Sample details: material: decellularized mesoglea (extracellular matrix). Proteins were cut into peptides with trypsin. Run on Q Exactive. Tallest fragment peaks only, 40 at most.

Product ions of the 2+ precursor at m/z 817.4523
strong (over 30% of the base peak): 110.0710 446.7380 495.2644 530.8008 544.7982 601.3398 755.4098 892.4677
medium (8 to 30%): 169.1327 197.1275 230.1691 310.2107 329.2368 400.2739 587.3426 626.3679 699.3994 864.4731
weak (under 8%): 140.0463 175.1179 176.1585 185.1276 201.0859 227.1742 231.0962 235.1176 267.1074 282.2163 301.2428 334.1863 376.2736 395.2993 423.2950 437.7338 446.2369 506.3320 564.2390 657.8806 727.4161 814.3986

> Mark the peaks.
110.0710  imm(H)
169.1327  int. PV-CO
197.1275  int. PV
201.0859  y2-H2O
227.1742  int. LL
230.1691  tag ion
231.0962  int. TE
235.1176  int. HP
267.1074  int. EH
301.2428  a1
310.2107  int. PVL
329.2368  b1
334.1863  int. HPV
400.2739  b2
423.2950  int. PVLL
437.7338  b6-H2O 2+
446.7380  b6 2+
495.2644  b7 2+
544.7982  b8 2+
601.3398  b9 2+
626.3679  b4
657.8806  b10 2+
699.3994  b11-H2O 2+
727.4161  a5
755.4098  b5
864.4731  a6
892.4677  b6

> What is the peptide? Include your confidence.
#1 [+229.1629]-VAPEEHPVLLTEA | 99%